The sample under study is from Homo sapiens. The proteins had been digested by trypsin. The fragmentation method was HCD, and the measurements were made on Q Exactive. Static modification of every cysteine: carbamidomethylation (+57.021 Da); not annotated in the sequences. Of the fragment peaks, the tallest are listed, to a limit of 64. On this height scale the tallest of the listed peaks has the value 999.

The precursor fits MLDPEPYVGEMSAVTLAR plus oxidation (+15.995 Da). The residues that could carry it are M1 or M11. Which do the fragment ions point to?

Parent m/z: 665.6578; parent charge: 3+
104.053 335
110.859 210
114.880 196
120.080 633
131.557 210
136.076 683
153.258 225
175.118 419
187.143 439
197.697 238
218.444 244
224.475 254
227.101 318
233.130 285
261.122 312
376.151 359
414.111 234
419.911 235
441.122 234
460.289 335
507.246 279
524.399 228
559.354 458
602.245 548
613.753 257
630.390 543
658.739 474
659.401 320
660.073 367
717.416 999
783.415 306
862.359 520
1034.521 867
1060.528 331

M1 bears the modification, and the peptide is M[Oxidation]LDPEPYVGEMSAVTLAR. There is a fit between b_5 at 602.245, b_7 at 862.359 and y_10 at 1034.521 and M1, and none between b_5 at 602.245, b_7 at 862.359 and y_10 at 1034.521 and M11.

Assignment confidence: secure
Interpreted peaks:
104.053	immonium M
136.076	immonium Y
175.118	y_1
227.101	internal-PE
233.130	a_2
261.122	b_2
376.151	b_3
460.289	y_4
559.354	y_5
602.245	b_5
630.390	y_6
717.416	y_7
862.359	b_7
1034.521	y_10